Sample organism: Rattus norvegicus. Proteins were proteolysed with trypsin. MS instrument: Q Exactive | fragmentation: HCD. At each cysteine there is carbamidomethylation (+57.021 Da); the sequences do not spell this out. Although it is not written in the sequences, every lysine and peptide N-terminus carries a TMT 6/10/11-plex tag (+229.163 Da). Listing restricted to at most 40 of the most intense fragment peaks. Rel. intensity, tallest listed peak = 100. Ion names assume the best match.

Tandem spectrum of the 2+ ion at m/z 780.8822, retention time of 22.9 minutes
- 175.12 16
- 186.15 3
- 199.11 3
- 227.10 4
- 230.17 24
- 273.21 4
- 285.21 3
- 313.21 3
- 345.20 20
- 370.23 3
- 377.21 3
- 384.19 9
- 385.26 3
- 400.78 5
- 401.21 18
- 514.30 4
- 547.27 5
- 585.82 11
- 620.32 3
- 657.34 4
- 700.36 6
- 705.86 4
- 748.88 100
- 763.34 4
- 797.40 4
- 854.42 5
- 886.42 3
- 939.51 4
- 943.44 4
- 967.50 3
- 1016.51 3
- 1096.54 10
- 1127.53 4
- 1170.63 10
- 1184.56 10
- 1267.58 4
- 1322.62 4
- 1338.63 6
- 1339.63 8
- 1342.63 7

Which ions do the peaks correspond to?
175.12: y1 +R, 401.21: y3 +PE, 700.36: y6 +GIE, 886.42: y8 +GE, 943.44: y9 +G, 1127.53: y11 +PS, 1184.56: y12 +G, 377.21: b1 +M[Oxidation], 384.19: y3-NH3, 370.23: b2-CH4SO, 797.40: b7-CH4SO, 854.42: b8-CH4SO, 967.50: b9-CH4SO, 1096.54: b10-CH4SO, 748.88: parent-CH4SO++, 230.17: cleaved tag

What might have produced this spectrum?
M[Oxidation]GPSGGEGIEPER
Confidence: 99%

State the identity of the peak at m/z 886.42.
mz=886.42; ion=y8; description=the last 8 residues (GEGIEPER), charge 1+

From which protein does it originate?
LIM and SH3 domain protein 1 (Lasp1, Q99MZ8), residues 131 to 143.